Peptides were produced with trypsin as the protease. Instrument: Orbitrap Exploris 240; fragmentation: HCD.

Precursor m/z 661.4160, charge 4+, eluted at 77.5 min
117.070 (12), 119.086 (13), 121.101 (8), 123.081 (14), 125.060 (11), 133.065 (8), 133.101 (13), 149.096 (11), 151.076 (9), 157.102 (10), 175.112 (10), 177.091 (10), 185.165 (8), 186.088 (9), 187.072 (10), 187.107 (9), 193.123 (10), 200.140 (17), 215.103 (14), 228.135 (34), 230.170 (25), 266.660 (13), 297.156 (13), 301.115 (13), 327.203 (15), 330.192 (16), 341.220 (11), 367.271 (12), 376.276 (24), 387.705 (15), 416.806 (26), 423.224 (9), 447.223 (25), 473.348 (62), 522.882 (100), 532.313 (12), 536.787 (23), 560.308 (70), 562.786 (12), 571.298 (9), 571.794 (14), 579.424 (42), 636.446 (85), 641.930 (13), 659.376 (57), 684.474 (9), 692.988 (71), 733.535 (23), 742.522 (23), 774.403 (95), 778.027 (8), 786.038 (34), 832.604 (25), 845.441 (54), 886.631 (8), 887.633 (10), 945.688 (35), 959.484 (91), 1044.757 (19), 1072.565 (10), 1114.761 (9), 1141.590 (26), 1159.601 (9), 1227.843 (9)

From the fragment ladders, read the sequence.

The 4+ precursor at m/z 661.4160 corresponds to a neutral mass of 2641.635 Da.

Series: y; read from: C-terminus; start: water plus a proton (19.018):
y1 376.276: +357.258 = K(+229.16)
y2 733.535: +357.259 = K(+229.16)
y3 832.604: +99.069 = V
y4 945.688: +113.084 = L/I
y5 1044.757: +99.069 = V
From the last y ion to the intact peptide (MH+): 1597.89 = a gap (residues unknown)

b-ion series, N-terminus onward, starting at 1.007 (a proton):
b2 447.223: +446.216 = a gap that could be C(+57.02) + G, after taking off the terminal +229.16
b3 560.308: +113.085 = L/I
b4 659.376: +99.068 = V
b5 774.403: +115.027 = D
b6 845.441: +71.038 = A
b7 959.484: +114.043 = N
b8 1072.565: +113.081 = L/I
b9 1159.601: +87.036 = S

The complement of y 1044.757 lies 439.29 from b 1159.601: a gap (residues unknown)

Together the steps give <446.216>LVDANLS<439.29>VLVK(+229.16)K(+229.16), with each open stretch written as its mass. L = Leu or Ile.

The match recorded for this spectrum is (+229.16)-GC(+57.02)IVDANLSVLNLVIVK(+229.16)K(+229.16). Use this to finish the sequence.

(+229.16)-GC(+57.02) weighs 446.215, for the gap of 446.216.
VLNL weighs 439.279, for the gap of 439.29.
Whole peptide: calculated 2641.617 Da, measured 2641.635.

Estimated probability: 0.99
Fragment annotation:
m/z 186.088: int AN
m/z 187.072: int DA
m/z 187.107: int SV
m/z 200.140: int NL-CO
m/z 215.103: int VD
m/z 228.135: int NL
m/z 230.170: intact tag
m/z 301.115: int DAN
m/z 327.203: int VLN
m/z 341.220: int LNL
m/z 367.271: y2++
m/z 376.276: y1
m/z 416.806: y3++
m/z 447.223: b2
m/z 473.348: y4++
m/z 522.882: y5++
m/z 532.313: a3
m/z 560.308: b3
m/z 579.424: y6++
m/z 636.446: y7++
m/z 659.376: b4
m/z 684.474: y8-NH3++
m/z 692.988: y8++
m/z 733.535: y2
m/z 742.522: y9++
m/z 774.403: b5
m/z 786.038: y10++
m/z 832.604: y3
m/z 845.441: b6
m/z 945.688: y4
m/z 959.484: b7
m/z 1044.757: y5
m/z 1072.565: b8
m/z 1141.590: b9-H2O
m/z 1159.601: b9